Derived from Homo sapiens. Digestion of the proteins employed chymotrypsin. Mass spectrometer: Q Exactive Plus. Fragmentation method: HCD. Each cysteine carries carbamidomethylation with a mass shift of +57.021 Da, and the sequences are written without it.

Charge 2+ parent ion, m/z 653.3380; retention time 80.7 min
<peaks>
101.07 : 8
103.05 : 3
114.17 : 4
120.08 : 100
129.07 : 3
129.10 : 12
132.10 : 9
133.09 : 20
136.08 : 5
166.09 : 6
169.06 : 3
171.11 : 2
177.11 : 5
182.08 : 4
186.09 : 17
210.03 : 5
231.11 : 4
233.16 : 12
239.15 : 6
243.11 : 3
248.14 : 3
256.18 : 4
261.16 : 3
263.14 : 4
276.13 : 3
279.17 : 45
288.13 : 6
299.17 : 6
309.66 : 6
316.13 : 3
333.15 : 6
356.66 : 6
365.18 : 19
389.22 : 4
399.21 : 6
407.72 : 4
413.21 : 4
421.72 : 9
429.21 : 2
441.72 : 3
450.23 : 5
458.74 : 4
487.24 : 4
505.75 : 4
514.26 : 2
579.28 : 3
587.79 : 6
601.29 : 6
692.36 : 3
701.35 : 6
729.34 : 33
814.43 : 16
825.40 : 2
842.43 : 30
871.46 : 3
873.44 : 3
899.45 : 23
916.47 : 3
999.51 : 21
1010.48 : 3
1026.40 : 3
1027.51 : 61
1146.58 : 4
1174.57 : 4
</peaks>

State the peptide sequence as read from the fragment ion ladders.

A precursor at m/z 653.3380 with charge 2+ means a neutral mass of 1304.661 Da.

b series read N-terminus first; origin at a proton (1.007):
b2 256.18: +255.17 = perhaps R + V (order unknown)
b4 487.24: +231.06 = perhaps A + C(+57.02) (order unknown)
b5 601.29: +114.05 = N
b6 729.34: +128.05 = Q
b7 842.43: +113.09 = L/I
b8 899.45: +57.02 = G
b9 1027.51: +128.06 = Q
b10 1174.57: +147.06 = F
Last b ion to whole peptide (MH+, less water): 113.09 = L/I

The steps fix [255.17][231.06]NQLGQFL, where a mass stands for residues that they leave open. Mass does not tell L from I, so L stands for either.

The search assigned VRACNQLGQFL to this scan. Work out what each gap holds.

VR weighs 255.170, for the gap of 255.17.
AC[Carbamidomethyl] weighs 231.068, for the gap of 231.06.
The whole peptide comes to 1304.666 Da, against 1304.661 measured.

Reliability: 0.99
Explained peaks: 132.10 (y1), 279.17 (y2), 256.18 (b2), 487.24 (b4), 601.29 (b5), 729.34 (b6), 365.18 (b6++), 842.43 (b7), 421.72 (b7++), 899.45 (b8), 450.23 (b8++), 1027.51 (b9), 514.26 (b9++), 1174.57 (b10), 587.79 (b10++), 261.16 (y2-H2O), 389.22 (y3-H2O), 239.15 (b2-NH3), 356.66 (b6-NH3++), 825.40 (b7-NH3), 413.21 (b7-NH3++), 441.72 (b8-NH3++), 1010.48 (b9-NH3), 505.75 (b9-NH3++), 579.28 (b10-NH3++), 701.35 (a6), 814.43 (a7), 871.46 (a8), 999.51 (a9), 1146.58 (a10), 171.11 (internal LG), 186.09 (internal GQ), 243.11 (internal NQ), 248.14 (internal QF-CO), 276.13 (internal QF), 299.17 (internal QLG), 333.15 (internal GQF), 101.07 (imm Q), 120.08 (imm F)